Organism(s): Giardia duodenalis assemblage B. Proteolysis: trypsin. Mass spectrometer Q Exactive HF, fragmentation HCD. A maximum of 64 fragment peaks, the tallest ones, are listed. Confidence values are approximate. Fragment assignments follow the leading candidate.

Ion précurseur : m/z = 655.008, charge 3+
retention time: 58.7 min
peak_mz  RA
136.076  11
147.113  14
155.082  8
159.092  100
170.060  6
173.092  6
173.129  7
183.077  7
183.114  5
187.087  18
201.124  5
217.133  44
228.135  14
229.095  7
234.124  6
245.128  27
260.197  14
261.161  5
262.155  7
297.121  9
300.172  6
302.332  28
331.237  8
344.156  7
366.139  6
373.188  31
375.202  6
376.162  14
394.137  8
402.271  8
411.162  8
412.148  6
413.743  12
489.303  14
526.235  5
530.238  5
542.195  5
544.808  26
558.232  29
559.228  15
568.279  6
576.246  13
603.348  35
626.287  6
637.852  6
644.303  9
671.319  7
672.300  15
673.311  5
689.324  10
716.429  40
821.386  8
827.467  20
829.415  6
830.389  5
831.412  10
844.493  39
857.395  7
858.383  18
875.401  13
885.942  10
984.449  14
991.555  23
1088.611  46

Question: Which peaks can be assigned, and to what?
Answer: y1 147.113; y2 260.197; y3 331.237; y4 402.271; y5 489.303; y6 603.348; y7 716.429; y8 844.493; y9 991.555; y10 1088.611; y10++ 544.808; y11++ 637.852; b5 576.246; b6 689.324; b7 875.401; y8-NH3 827.467; y8-H2O++ 413.743; b2-H2O 183.077; b3-H2O 297.121; b4-H2O 411.162; b4-NH3 412.148; b5-H2O 558.232; b6-H2O 671.319; b6-NH3 672.300; b7-H2O 857.395; b7-NH3 858.383; a2 173.092; int(PF-CO) 217.133; int(LN) 228.135; int(NN) 229.095; int(PF) 245.128; int(FL) 261.161; int(LW) 300.172; int(NSAA) 344.156; int(PFQ) 373.188; int(NFL) 375.202; int(NNF) 376.162; imm(W) 159.092

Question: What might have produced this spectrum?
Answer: EANNFLWPFQLNSAALK
Assignment confidence: near certain, 99%

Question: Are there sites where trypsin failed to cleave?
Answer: It has none.

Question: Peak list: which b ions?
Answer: b5, b6 and b7.

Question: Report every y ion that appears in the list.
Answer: y1, y2, y3, y4, y5, y6, y7, y8, y9, y10 and y11.